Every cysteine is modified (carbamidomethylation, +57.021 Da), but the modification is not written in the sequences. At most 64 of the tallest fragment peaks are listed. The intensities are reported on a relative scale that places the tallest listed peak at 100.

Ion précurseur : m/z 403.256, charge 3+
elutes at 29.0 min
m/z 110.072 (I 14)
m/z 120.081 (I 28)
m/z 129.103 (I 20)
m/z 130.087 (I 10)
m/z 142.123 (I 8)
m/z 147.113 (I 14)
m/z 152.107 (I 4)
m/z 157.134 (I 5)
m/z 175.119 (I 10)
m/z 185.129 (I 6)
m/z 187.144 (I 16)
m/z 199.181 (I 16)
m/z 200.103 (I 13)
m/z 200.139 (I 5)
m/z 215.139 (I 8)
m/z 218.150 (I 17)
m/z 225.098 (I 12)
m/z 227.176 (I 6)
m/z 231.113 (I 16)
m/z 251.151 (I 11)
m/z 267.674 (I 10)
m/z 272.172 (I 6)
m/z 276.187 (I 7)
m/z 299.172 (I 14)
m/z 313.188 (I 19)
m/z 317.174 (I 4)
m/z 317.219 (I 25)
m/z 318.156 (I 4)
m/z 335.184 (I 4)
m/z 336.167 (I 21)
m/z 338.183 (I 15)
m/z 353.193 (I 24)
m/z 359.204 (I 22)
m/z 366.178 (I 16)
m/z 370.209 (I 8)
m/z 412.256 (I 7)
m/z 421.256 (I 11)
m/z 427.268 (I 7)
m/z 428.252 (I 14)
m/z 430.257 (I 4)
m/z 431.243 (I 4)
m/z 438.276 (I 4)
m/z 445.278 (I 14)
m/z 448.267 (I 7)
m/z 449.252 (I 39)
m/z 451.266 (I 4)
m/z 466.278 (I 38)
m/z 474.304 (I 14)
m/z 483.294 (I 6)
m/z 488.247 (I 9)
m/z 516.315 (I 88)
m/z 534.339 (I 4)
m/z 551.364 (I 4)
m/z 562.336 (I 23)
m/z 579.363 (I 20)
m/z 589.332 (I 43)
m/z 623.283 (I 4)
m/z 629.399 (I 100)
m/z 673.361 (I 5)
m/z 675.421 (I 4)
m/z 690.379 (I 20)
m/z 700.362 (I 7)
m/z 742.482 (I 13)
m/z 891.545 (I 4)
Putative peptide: KSHLIIAQVAK (99%)
Molecular formula: C55H98N16O14 | Theoretical neutral mass: 1206.7448 Da | Explained intensity: 69% | Cleavages seen: 8 of 10 | Taxon: Homo sapiens | Observed mass: 1206.746 Da | Order not fixed by the main ion series: K1-H3
Peak labels: H immonium 110.072, y1-18 129.103, y1-17 130.087, y1 147.113, internal IA-28 157.134, internal IA 185.129, internal LI-28 199.181, internal AQ 200.103, y2-18 200.139, y2 218.150, internal SH 225.098, internal LI 227.176, internal HL 251.151, internal AQV 299.172, internal IAQ 313.188, y3 317.219, b3-18 335.184, b3-17 336.167, internal SHL 338.183, b3 353.193, internal AQVA 370.209, internal IAQV 412.256, y4-18 427.268, y4-17 428.252, y4 445.278, b4-18 448.267, b4-17 449.252, internal SHLI 451.266, b4 466.278, y5 516.315, a5 551.364, b5-17 562.336, b5 579.363, y6 629.399, b6-17 675.421, y7 742.482, b8 891.545

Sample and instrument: Source organism: Homo sapiens. Spectra were acquired by HCD fragmentation.